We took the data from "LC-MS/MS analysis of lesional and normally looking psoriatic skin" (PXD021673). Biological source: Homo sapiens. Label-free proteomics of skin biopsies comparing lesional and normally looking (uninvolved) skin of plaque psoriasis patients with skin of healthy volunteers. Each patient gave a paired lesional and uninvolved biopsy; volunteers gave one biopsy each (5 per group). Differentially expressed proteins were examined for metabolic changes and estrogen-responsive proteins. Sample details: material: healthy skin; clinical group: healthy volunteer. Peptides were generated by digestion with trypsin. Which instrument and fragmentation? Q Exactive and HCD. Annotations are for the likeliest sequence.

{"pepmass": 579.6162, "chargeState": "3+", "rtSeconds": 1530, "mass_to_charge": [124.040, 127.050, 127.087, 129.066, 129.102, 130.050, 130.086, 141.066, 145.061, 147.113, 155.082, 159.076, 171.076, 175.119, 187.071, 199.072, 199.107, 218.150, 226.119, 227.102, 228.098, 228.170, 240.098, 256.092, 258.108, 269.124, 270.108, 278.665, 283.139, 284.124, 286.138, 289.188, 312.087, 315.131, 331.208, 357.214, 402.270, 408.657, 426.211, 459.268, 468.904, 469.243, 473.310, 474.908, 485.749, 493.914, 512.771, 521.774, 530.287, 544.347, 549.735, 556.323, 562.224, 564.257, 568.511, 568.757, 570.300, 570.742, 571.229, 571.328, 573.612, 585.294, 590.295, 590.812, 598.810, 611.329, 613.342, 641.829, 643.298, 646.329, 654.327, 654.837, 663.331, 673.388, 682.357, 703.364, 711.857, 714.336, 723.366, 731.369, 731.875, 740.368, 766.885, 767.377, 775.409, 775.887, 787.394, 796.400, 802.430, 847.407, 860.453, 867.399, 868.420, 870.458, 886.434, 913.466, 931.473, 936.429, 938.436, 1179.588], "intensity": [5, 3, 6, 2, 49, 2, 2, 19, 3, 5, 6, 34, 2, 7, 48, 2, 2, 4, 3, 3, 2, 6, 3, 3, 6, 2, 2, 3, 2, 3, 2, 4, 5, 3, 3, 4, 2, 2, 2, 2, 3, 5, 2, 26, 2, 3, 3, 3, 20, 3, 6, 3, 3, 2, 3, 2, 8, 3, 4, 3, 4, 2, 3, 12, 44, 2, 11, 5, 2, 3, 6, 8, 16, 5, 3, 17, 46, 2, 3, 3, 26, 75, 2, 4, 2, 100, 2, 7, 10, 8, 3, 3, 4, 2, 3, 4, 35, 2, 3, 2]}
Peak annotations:
| m/z | ion |
|---|---|
| 775.887 | y16^2 |
| 740.368 | y15^2 |
| 187.071 | b2 |
| 711.857 | y14^2 |
| 598.810 | y12^2 |
| 159.076 | a2 |
| 663.331 | y13^2 |
| 613.342 | y6 |
| 570.300 | y11^2 |
| 175.119 | y1 |
| 654.327 | y13-H2O^2 |
| 127.087 | internal GP-CO |
| 155.082 | internal GP |
| 258.108 | b3 |
| 767.377 | y16-NH3^2 |
| 868.420 | y9-H2O |
| 573.612 | prec-H2O^3 |
| 556.323 | y5 |
| 590.295 | y12-NH3^2 |
| 331.208 | y3 |
| 145.061 | internal GS |
| 227.102 | internal PQ[Deamidated] |
| 731.369 | y15-H2O^2 |
| 278.665 | y5^2 |
| 521.774 | y10^2 |
| 886.434 | y9 |
| 240.098 | b3-H2O |
| 493.914 | y15^3 |
| 512.771 | y10-H2O^2 |
| 284.124 | internal GPQ[Deamidated] |
| 315.131 | b4 |
| 127.050 | internal GS-H2O |
| 226.119 | internal PQ |
| 766.885 | y16-H2O^2 |
| 129.066 | internal AG |
| 283.139 | internal GPQ |
| 1179.588 | y12-NH3 |
| 199.107 | internal PQ[Deamidated]-CO |
| 459.268 | y4 |
Candidates, best first:
  GEAGPQ[Deamidated]GPRGSEGPQGVR	0.99
Modifications: deamidation on Q6; Formula: C70H113N25O27; Monoisotopic mass: 1735.8238 Da; Protein match: Collagen alpha-1(I) chain (COL1A1, P02452); Species: Homo sapiens; Order not fixed by the main ion series: G1-E2, G10-E12, G16-V17